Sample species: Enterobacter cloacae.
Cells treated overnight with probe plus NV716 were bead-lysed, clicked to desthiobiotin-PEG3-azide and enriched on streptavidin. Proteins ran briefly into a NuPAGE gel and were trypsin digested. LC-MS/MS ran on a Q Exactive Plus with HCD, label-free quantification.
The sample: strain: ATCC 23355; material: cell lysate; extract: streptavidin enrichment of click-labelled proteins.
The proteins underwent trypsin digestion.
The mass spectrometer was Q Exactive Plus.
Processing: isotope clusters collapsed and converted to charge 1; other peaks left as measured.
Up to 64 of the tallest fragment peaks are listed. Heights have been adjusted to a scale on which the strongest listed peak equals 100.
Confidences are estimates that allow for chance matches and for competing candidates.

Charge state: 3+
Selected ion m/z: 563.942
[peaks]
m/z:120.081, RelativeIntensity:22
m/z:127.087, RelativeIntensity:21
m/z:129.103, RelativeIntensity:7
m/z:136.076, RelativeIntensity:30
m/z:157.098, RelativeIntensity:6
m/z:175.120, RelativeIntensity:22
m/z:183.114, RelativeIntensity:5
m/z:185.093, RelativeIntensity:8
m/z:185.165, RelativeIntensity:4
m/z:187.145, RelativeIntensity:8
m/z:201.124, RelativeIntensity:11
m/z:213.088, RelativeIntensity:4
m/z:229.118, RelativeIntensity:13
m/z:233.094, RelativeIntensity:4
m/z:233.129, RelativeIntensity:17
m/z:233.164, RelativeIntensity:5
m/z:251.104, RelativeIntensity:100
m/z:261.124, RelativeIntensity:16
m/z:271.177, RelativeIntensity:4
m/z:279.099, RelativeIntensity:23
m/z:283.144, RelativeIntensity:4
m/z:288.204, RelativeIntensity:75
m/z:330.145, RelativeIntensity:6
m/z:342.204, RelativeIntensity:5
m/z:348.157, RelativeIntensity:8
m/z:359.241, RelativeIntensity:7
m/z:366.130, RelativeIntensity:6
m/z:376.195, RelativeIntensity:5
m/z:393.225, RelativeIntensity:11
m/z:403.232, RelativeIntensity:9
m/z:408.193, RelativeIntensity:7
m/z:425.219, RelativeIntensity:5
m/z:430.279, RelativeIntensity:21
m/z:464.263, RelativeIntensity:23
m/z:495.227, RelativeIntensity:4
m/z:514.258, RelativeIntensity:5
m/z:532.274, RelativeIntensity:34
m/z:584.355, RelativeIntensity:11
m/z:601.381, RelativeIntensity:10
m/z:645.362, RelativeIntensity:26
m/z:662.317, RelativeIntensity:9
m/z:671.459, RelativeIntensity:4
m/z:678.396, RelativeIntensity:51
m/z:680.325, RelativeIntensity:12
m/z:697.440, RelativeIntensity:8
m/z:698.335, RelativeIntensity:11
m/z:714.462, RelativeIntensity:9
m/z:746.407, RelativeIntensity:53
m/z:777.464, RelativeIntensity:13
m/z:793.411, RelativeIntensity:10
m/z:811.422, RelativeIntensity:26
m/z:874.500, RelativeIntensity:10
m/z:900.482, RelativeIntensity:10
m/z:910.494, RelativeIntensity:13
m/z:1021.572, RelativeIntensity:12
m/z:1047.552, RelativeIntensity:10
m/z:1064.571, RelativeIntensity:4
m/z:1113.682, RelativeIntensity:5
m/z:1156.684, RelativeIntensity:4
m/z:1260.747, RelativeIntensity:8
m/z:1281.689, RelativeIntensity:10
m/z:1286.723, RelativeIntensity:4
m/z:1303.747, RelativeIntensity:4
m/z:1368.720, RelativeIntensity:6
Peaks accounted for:
120.081  Imm-F
136.076  Imm-Y
157.098  int SP-28
175.120  y1
185.093  int SP
201.124  int DL-28
229.118  int DL
233.129  int PY-28
251.104  a2
261.124  int PY
271.177  y2-17
279.099  b2
288.204  y2
330.145  int YSP-18
348.157  int YSP
366.130  b3
403.232  y3
408.193  int PYF
495.227  int SPYF
532.274  y4
645.362  y5
746.407  y6
900.482  y7-17
1047.552  y8-17
1064.571  y8
Assignment: DYSPYFK[+43.0058]TIEDLR [85%] or another sequence or form [15%]
Monoisotopic mass: 1688.8046 Da
Matched intensity: 57%
Bond coverage: 9 of 12
Neutral mass: 1688.804 Da
Order not fixed by the main ion series: D1-Y2, P4-Y5, F6-K7